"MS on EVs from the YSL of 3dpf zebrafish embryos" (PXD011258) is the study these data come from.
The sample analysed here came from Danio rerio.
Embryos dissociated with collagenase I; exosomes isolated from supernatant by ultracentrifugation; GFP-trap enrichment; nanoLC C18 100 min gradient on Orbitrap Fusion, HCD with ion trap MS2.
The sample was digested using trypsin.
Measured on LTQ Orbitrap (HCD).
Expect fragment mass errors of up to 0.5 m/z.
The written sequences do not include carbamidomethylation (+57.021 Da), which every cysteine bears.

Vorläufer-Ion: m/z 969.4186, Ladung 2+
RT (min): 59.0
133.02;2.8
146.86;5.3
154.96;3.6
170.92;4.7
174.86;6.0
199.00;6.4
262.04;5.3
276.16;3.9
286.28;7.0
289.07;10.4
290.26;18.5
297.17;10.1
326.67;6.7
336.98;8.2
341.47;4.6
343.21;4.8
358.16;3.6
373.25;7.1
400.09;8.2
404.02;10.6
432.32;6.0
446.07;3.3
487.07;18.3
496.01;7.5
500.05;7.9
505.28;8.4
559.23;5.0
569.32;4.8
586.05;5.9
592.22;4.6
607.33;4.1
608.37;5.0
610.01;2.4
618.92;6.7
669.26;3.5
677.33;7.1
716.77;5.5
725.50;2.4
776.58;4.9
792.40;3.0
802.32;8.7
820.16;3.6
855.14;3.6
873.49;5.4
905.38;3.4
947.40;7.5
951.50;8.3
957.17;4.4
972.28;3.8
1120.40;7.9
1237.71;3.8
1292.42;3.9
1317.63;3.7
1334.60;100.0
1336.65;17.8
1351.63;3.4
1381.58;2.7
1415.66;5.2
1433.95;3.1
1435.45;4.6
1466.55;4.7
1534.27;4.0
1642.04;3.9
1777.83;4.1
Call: CENTVPGYNCLPCPTR
How sure: near certain
Molecular formula: C79H124N24O27S3; Theoretical neutral mass: 1936.8230 Da; Error: -0.2 ppm; Explained intensity: 41%; Bonds covered: 8 of 15; From protein: Thrombospondin-1 (thbs1b, F1QL35); Measured neutral mass: 1936.823 Da; Order not fixed by the main ion series: G7-C13, T15-R16
Ion assignments: 133.02: a1 | 262.04: a2 | 276.16: y2 | 290.26: b2 | 373.25: y3 | 404.02: b3 | 487.07: b4-18 | 505.28: b4 | 725.50: y6-18 | 1237.71: y10 | 1317.63: y11-17 | 1334.60: y11 | 1415.66: y12-18 | 1777.83: y15